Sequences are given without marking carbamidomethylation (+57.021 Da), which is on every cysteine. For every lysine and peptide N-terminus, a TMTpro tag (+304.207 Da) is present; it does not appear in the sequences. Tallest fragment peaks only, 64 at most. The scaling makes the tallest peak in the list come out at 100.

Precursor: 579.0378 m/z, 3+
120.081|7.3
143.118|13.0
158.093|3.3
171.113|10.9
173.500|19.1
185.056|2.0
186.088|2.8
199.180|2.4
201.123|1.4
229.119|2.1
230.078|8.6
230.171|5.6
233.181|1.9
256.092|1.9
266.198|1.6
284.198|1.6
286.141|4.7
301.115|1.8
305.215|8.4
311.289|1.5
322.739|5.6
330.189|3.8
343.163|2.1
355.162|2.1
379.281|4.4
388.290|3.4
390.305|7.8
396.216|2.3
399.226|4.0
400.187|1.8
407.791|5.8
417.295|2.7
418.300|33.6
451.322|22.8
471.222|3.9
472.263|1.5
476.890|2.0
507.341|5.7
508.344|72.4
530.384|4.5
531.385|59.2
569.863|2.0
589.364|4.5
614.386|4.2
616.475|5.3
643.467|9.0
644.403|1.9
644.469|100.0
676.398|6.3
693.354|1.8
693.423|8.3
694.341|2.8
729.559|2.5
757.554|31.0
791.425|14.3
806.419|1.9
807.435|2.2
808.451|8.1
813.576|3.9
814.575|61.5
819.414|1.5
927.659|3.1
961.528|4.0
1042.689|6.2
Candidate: ILLLGLDNAGK (fair); else ILILGLDNAGK (speculative)
The sequence fits with Ile and with Leu.
Marked peaks for the first candidate: 143.12: internal LG-CO; 158.09: internal NA-CO; 171.11: internal LG; 186.09: internal NA; 201.12: internal LD-CO; 229.12: internal LD; 230.08: internal DN; 284.20: internal LLG; 286.14: internal GLD; 301.12: internal DNA; 305.22: intact tag; 343.16: internal LDN; 390.31: a1+; 396.22: y5-NH3++; 399.23: internal LGLD; 400.19: internal GLDN; 418.30: b1+; 451.32: y1+; 508.34: y2+; 531.39: b2+; 616.48: a3+; 644.47: b3+; 676.40: y4-NH3+; 693.42: y4+; 729.56: a4+; 757.55: b4+; 791.43: y5-NH3+; 808.45: y5+; 814.58: b5+; 927.66: b6+; 961.53: y7-NH3+; 1042.69: b7+

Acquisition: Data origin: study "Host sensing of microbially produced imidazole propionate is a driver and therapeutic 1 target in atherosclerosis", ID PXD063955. In terms of species, the sample is from Mus musculus. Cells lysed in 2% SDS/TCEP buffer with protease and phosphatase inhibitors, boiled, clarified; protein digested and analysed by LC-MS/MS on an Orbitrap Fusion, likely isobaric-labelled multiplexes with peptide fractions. Proteolysis: trypsin. Instrument and fragmentation method: Orbitrap Fusion, HCD.